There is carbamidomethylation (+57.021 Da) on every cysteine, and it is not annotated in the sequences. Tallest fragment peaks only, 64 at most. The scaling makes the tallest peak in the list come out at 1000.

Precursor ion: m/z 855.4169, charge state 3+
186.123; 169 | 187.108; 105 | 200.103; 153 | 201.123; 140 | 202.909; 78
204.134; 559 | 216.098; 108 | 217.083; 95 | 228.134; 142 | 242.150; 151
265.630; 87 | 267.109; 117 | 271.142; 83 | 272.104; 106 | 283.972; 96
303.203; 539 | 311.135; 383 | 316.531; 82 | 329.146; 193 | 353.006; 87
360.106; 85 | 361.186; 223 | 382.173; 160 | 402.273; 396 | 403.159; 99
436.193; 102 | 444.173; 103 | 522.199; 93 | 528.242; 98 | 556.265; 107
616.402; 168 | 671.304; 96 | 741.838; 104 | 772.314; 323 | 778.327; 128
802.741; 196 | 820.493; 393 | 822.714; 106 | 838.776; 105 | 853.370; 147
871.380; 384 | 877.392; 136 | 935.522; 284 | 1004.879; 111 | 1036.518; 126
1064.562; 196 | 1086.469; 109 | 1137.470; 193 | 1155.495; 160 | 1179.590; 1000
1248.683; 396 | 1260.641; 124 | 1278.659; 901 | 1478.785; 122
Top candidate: EAQAQEDVQSSIVDEDGFTLVVGK
Certainty: 99%
PTMs: none | Monoisotopic mass: 2563.2290 Da | Error: -0.0 ppm | Explained intensity: 71% | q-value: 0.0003 | Protein: Ribosomal RNA-processing protein 7 (RRP7, P25368) | Protein positions: 195-218 | Species: Saccharomyces cerevisiae | Neutral mass: 2563.229 Da
Identified fragments: y2-H2O = 186.123 | y2-NH3 = 187.108 | int. AQ = 200.103 | int. SI = 201.123 | y2 = 204.134 | int. QS = 216.098 | int. VQ = 228.134 | int. AQA = 271.142 | y3 = 303.203 | b3-H2O = 311.135 | b3 = 329.146 | int. DED = 360.106 | b4-H2O = 382.173 | y4 = 402.273 | int. AQED = 444.173 | b5 = 528.242 | y6 = 616.402 | b7 = 772.314 | y8 = 820.493 | b8-H2O = 853.370 | b8 = 871.380 | y9 = 935.522 | y10 = 1064.562 | b10 = 1086.469 | b11-H2O = 1155.495 | y11 = 1179.590 | y12-H2O = 1260.641 | y12 = 1278.659 | y14 = 1478.785

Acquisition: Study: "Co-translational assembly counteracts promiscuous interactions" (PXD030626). Sample from Saccharomyces cerevisiae. Experimental condition: material: affinity pull-down eluate. The digesting enzyme was trypsin. The mass spectrometer was Orbitrap Fusion Lumos. Where isotope peaks gave a fragment's charge, it was converted to its singly charged m/z.